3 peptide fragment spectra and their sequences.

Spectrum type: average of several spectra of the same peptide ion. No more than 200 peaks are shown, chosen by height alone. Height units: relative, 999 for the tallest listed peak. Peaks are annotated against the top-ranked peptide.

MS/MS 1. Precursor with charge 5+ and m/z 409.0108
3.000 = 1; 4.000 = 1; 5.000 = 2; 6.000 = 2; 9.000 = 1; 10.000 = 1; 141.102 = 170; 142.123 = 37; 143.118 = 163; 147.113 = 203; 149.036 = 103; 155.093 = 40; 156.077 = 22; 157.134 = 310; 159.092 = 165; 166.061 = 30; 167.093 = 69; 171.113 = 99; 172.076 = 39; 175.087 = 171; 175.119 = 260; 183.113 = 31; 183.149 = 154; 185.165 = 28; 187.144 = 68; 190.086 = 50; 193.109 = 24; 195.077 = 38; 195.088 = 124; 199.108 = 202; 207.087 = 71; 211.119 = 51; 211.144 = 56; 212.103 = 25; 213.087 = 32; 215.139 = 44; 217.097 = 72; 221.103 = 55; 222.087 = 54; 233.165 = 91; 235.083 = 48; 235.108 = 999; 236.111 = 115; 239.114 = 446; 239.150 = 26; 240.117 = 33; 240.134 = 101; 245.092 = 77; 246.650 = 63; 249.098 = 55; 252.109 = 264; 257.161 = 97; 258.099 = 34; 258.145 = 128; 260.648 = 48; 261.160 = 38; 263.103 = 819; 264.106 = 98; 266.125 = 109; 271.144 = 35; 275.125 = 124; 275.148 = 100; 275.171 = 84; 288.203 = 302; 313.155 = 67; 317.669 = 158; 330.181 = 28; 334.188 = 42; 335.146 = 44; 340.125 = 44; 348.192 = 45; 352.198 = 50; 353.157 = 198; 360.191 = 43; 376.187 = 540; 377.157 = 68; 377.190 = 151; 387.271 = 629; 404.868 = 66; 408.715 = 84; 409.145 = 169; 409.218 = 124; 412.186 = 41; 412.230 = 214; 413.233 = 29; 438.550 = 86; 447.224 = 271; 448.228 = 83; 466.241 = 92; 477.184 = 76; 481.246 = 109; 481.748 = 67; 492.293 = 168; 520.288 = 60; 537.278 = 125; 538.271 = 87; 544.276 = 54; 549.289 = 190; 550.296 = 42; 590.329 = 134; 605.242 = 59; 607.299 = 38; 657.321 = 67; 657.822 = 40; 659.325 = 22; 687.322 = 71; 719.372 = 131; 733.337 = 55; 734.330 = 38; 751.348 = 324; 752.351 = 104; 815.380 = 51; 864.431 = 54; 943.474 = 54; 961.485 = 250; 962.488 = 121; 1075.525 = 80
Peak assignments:
* 147.11 = y1 +K
* 275.17 = y2 +Q
* 412.23 = y3 +H
* 549.29 = y4 +H
* 275.15 = y4²⁺
* 751.35 = y6 +SD
* 864.43 = y7 +L
* 961.49 = y8 +P
* 481.25 = y8²⁺
* 1075.53 = y9 +N
* 538.27 = y9²⁺
* 404.87 = y10³⁺ +H
* 657.32 = y11²⁺ +T
* 438.55 = y11³⁺
* 263.10 = b2 +DF
* 376.19 = b3 +I
* 447.22 = b4 +A
* 544.28 = b5 +P
* 257.16 = y2-H2O
* 258.15 = y2-NH3
* 733.34 = y6-H2O
* 943.47 = y8-H2O
* 245.09 = b2-H2O
* 235.11 = a2
* 348.19 = a3
* 183.15 = internal PL-CO
* 187.14 = internal IT-CO
* 211.12 = internal TH-CO
* 211.14 = internal PL
* 212.10 = internal NP
* 215.14 = internal IT
* 221.10 = internal TH-H2O
* 233.17 = internal FI-CO
* 239.11 = internal TH
* 240.13 = internal APA
* 252.11 = internal HN
* 261.16 = internal FI
* 266.13 = internal HQ
* 275.13 = internal HH
* 334.19 = internal ITH-H2O
* 335.15 = internal THN-H2O
* 340.13 = internal SDH
* 352.20 = internal ITH
* 353.16 = internal THN
* 466.24 = internal ITHN
* 477.18 = internal SDHH
* 520.29 = internal PAITH
* 687.32 = internal PLSDHH
* 236.11 = a2+i
* 240.12 = internal TH+i
* 264.11 = b2+i
* 377.19 = b3+i
* 413.23 = y3+i
* 448.23 = b4+i
* 481.75 = y8²⁺+i
* 550.30 = y4+i
* 657.82 = y11²⁺+i
* 734.33 = y6-H2O+i
* 752.35 = y6+i
* 962.49 = y8+i
Candidate: DFIAPAITHNPLSDHHQK (0.99)
Chemical formula: C91H137N27O27; Backbone bonds with an ion: 14 of 17; Order not shown by the fragments: D1-F2, A6-I7, S13-D14

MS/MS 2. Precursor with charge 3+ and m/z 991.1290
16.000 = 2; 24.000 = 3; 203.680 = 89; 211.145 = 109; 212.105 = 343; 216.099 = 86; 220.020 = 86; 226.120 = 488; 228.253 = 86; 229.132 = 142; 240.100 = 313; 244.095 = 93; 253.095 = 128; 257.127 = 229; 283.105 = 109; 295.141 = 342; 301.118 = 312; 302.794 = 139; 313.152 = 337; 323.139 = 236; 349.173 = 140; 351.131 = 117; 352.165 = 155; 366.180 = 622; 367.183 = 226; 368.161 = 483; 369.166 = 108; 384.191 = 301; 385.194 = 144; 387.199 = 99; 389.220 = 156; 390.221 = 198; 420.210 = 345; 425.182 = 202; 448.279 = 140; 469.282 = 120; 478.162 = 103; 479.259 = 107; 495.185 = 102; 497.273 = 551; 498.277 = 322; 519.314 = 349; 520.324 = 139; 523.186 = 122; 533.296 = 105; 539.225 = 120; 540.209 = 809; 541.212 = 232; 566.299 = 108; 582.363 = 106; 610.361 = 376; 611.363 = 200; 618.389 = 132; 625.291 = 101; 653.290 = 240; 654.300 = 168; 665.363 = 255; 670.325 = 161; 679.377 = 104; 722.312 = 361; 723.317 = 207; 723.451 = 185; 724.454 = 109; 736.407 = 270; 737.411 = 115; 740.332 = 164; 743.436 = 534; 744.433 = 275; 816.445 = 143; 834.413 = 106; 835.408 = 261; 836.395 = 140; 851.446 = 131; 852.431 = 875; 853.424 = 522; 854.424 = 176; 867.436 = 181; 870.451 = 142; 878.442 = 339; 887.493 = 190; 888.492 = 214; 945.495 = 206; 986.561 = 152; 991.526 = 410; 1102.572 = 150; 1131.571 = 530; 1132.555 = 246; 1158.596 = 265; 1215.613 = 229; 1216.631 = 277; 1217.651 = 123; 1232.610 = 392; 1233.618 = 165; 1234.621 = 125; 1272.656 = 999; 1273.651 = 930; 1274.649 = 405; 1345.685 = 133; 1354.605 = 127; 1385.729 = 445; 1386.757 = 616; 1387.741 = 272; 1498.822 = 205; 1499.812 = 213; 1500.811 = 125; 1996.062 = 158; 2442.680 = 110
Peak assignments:
* 349.17 = y3 +SDK
* 420.21 = y4 +A
* 533.30 = y5 +L
* 743.44 = y7 +PL
* 945.50 = y9 +SD
* 1131.57 = y11 +GE
* 1232.61 = y12 +T
* 1345.69 = y13 +L
* 253.10 = b2 +DH
* 352.17 = b3 +V
* 665.36 = b6 +SIL
* 736.41 = b7 +A
* 867.44 = b8 +M
* 737.41 = b7+i
* 744.43 = y7+i
* 1233.62 = y12+i
* 1234.62 = y12+2i
Candidate: DHVSILAMN[Deamidated]EDEAEALTGESDPLLASDK (0.90)
Chemical formula: C124H199N31O51S; Backbone bonds with an ion: 13 of 27; Order not shown by the fragments: D1-H2, S4-L6, N9-A15, G18-E19, S20-D21, P22-L23, S26-K28

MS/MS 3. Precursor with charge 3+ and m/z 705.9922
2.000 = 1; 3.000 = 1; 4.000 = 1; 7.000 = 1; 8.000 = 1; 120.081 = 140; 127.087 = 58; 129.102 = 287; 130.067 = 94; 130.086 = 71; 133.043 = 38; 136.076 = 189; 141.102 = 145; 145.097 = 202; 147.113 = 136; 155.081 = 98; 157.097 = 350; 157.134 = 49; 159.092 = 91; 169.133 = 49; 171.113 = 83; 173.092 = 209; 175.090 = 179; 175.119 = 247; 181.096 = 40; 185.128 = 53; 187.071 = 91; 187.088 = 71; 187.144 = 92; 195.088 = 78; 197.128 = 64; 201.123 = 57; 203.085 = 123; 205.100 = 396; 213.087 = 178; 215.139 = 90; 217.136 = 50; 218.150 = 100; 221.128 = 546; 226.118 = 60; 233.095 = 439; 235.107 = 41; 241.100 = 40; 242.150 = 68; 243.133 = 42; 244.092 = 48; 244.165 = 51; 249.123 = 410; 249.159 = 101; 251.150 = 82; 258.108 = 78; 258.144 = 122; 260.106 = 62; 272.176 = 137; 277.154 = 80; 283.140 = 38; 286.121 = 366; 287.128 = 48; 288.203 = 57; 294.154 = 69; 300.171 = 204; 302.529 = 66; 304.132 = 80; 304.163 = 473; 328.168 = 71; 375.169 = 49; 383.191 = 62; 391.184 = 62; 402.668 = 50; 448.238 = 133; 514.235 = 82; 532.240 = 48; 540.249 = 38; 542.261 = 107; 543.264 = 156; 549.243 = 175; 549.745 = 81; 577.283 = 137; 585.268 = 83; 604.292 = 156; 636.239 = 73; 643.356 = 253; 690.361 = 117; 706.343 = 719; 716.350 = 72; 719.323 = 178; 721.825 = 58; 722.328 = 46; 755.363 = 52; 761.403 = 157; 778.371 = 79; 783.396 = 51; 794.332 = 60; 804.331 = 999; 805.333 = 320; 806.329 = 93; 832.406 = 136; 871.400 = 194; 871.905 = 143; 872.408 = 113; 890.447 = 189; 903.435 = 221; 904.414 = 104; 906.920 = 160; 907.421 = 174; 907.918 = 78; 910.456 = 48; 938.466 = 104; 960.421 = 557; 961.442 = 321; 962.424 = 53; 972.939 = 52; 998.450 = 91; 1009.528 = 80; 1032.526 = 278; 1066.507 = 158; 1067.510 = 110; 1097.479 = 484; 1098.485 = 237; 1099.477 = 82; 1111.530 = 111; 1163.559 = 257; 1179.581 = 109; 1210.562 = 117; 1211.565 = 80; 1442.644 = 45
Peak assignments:
* 175.12 = y1 +R
* 304.16 = y2 +E
* 636.24 = y5 +GC[Carbamidomethyl]D
* 804.33 = y7 +PA
* 402.67 = y7²⁺
* 960.42 = y9 +GV
* 1097.48 = y10 +H
* 549.24 = y10²⁺
* 1210.56 = y11 +I
* 1442.64 = y13 +TM
* 721.83 = y13²⁺
* 778.37 = y14²⁺ +L
* 871.40 = y16²⁺ +GE
* 173.09 = b2 +AT
* 304.13 = b3 +M
* 375.17 = b4 +A
* 155.08 = b2-H2O
* 286.12 = b3-H2O
* 962.42 = b19-H2O²⁺
* 145.10 = a2
* 226.12 = internal PAG
* 258.11 = internal AGE
* 260.11 = internal MAG
* 294.15 = internal HGV
* 133.04 = imm C(cam)
* 287.13 = b3-H2O+i
* 549.75 = y10²⁺+i
* 722.33 = y13²⁺+i
* 805.33 = y7+i
* 806.33 = y7+2i
* 871.91 = y16²⁺+i
* 872.41 = y16²⁺+2i
* 1098.49 = y10+i
* 1099.48 = y10+2i
* 1211.57 = y11+i
Candidate: ATMAGELTMIHGVPAGC[Carbamidomethyl]DER (0.99)
Chemical formula: C86H142N26O30S3; Backbone bonds with an ion: 12 of 19; Order not shown by the fragments: A1-T2, G5-E6, T8-M9, G12-V13, P14-A15, G16-D18

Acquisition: The material is from Escherichia coli. These are HCD spectra.